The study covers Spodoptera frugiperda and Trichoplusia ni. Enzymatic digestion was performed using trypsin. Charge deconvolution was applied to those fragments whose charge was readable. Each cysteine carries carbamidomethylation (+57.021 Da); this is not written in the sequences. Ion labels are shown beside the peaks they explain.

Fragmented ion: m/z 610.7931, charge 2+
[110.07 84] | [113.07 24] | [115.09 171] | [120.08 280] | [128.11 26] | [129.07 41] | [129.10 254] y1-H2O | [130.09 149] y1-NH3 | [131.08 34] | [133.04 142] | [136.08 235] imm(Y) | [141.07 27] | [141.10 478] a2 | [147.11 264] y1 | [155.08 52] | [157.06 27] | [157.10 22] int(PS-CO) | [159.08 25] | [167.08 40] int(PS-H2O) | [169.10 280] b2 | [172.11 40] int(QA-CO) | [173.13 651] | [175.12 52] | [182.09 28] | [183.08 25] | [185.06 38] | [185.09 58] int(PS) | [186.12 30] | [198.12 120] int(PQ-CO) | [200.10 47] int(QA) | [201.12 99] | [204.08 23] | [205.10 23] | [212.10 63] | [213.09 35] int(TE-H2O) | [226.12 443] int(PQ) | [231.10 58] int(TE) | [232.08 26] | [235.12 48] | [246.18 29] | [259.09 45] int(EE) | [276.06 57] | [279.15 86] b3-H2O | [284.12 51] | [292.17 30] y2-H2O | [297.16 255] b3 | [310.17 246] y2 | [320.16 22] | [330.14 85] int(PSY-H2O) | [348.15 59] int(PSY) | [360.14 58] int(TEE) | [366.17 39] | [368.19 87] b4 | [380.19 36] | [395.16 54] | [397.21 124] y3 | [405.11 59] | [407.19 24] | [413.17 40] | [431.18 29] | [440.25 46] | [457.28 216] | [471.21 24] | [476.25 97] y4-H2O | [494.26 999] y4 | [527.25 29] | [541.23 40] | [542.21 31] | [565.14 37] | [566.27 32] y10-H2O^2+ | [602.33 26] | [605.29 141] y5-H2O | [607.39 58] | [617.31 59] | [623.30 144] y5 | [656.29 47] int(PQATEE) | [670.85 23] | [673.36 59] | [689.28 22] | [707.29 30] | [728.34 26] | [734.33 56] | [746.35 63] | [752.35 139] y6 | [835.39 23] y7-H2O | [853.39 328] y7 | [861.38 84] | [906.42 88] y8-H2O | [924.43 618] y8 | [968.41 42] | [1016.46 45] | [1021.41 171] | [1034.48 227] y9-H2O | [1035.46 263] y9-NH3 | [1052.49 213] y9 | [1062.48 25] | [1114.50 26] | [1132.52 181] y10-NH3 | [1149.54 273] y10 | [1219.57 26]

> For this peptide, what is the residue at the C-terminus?
Lysine [K].

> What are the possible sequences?
1. APQATEEPSYK, 0.99